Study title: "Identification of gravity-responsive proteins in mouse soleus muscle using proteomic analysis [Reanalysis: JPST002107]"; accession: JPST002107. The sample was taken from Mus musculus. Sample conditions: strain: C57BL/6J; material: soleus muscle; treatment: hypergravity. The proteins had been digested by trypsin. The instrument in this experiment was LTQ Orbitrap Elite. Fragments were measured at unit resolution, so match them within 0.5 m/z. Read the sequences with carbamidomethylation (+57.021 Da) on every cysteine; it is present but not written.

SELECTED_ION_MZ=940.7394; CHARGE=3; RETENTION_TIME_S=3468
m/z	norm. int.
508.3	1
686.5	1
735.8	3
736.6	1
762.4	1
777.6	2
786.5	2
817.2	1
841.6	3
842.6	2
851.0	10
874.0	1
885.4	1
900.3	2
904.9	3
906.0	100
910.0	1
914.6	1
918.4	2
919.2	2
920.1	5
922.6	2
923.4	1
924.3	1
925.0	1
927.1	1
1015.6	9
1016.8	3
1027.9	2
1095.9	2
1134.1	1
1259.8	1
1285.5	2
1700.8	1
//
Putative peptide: no reliable match